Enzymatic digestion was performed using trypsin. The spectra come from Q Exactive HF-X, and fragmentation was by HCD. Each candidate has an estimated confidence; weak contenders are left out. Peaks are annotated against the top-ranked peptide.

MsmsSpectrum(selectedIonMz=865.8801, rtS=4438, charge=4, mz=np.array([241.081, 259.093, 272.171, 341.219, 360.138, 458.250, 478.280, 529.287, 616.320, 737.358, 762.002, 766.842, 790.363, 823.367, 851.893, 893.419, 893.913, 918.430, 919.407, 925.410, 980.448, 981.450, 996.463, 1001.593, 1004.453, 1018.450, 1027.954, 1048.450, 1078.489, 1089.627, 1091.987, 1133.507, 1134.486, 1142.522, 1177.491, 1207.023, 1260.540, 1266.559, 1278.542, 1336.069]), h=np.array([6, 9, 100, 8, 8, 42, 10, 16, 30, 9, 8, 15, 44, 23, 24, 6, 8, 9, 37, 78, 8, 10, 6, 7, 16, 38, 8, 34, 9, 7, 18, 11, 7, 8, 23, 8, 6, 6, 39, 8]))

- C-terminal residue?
  Arginine, symbol R.

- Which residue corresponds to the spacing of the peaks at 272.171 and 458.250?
  gap=186.079; residue=tryptophan (W); residue mass=186.079

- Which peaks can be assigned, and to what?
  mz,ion
272.171,y2 +PR
458.250,y3 +W
529.287,y4 +A
616.320,y5 +S
919.407,y7 +E(me)C(cam)
1048.450,y8 +E
1177.491,y9 +E
1278.542,y10 +T
341.219,b3 +NLI
478.280,b4 +H
737.358,b7 +GSD
980.448,b10 +GGE
1266.559,b13 +SAQ
766.842,b15++ +HE
851.893,b17++ +IG
925.410,b18++ +M(ox)
1018.450,b19++ +W
1091.987,b20++ +F
1142.522,b21++ +T
762.002,b21+++
1207.023,b22++ +E
1260.540,y10-H2O
1133.507,b21-H2O++
241.081,int. EE-H2O
259.093,int. EE
360.138,int. TEE

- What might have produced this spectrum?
  NLIHGSDGGESAQHEIGM(ox)WFTEEE(me)C(cam)SAWPR (strong, 95%)

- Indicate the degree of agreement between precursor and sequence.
  m/z (calc) = 865.8794; error = +0.8 ppm.